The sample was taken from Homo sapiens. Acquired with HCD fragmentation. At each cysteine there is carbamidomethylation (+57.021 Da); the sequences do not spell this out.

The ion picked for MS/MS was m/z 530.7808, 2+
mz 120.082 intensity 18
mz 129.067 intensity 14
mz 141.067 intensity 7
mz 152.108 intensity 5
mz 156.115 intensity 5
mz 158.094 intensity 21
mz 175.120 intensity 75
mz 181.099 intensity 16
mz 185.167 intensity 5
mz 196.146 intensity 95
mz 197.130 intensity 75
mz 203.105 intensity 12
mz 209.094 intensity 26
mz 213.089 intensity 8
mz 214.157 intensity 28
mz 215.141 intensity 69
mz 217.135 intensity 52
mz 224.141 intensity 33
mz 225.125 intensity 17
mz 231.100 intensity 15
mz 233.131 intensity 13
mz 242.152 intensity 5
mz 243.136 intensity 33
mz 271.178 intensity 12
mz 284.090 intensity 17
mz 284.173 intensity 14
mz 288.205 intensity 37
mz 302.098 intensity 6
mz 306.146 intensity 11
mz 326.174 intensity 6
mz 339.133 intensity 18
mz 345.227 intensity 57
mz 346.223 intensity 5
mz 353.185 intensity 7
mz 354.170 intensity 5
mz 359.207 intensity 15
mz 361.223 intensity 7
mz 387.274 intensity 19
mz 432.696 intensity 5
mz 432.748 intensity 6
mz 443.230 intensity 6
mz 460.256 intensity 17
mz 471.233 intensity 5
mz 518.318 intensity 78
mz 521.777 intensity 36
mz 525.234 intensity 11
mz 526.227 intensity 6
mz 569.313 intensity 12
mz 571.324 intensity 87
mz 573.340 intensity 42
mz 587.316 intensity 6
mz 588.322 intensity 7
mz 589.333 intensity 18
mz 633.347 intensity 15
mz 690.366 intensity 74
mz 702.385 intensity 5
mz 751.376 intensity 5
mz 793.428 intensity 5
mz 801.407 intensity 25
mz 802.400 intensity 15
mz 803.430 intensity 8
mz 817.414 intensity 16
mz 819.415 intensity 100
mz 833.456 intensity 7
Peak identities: y1 +R (175.120); y2 +L (288.205); y3 +V (387.274); y4 +M (518.318); y5 +D (633.347); y6 +G (690.366); y7 +E (819.415); b2 +QL (242.152); y1-NH3 (158.094); y2-NH3 (271.178); b2-H2O (224.141); b2-NH3 (225.125); b3-H2O (353.185); b3-NH3 (354.170); b5-H2O (525.234); a2 (214.157); precursor-H2O 2+ (521.777); int. EGD-H2O (284.090); int. EGD (302.098)
Potential peptides: {"QLEGDMVLR": "99%"}
Chemical formula: C44H77N13O15S | Calculated monoisotopic mass: 1059.5383 Da | Precursor mass error: +8.3 ppm | Organism: Homo sapiens | Observed mass: 1059.547 Da